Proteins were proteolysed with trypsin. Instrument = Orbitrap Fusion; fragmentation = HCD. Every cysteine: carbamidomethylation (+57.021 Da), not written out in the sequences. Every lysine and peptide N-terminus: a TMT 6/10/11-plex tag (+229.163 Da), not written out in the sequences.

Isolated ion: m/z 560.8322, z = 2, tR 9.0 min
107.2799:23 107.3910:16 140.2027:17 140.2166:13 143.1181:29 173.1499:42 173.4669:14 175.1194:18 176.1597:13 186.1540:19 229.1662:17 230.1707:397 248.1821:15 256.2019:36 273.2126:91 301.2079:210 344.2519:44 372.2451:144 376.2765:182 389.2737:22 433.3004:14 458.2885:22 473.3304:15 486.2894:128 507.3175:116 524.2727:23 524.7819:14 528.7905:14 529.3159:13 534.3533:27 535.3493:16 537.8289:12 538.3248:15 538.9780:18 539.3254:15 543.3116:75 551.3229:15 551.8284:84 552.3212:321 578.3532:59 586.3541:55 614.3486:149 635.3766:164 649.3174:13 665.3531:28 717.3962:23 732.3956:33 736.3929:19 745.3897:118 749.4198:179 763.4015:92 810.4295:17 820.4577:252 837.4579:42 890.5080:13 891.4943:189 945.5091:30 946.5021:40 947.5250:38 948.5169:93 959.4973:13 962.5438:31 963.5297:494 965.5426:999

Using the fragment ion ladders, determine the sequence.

Precursor m/z 560.8322, charge 2+, neutral mass 1119.650 Da.

For the y series, read from the C-terminus and start from water plus a proton (19.018):
y1 376.2765: +357.2587 = K(+229.16)
y2 507.3175: +131.0410 = M
y3 578.3532: +71.0357 = A
y4 635.3766: +57.0234 = G
y5 749.4198: +114.0432 = N
y6 820.4577: +71.0379 = A
The gap from the last y ion to the whole peptide (MH+) is 300.20, which corresponds to A with the terminal +229.16

With a proton (1.007) as the starting point, the b ladder from the N-terminus reads:
b1 301.2079: +300.2006 = A with the terminal +229.16
b2 372.2451: +71.0372 = A
b3 486.2894: +114.0443 = N
b4 543.3116: +57.0222 = G
b5 614.3486: +71.0370 = A
b6 745.3897: +131.0411 = M
Between the last b ion and the whole peptide (MH+ - H2O): 357.26 = K(+229.16)

The spectrum is assigned to AANGAMK, calculated mass 1119.648 Da.

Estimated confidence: 99%
Explained peaks: 230.1707 = cleaved tag, 552.3212 = p-NH3²⁺, 820.4577 = y(6), 301.2079 = b(1), 376.2765 = y(1), 749.4198 = y(5), 635.3766 = y(4), 614.3486 = b(5), 372.2451 = b(2), 486.2894 = b(3), 745.3897 = b(6), 507.3175 = y(2), 273.2126 = a(1), 551.8284 = p-H2O²⁺, 543.3116 = b(4), 578.3532 = y(3), 586.3541 = a(5), 344.2519 = a(2), 732.3956 = y(5)-NH3, 717.3962 = a(6)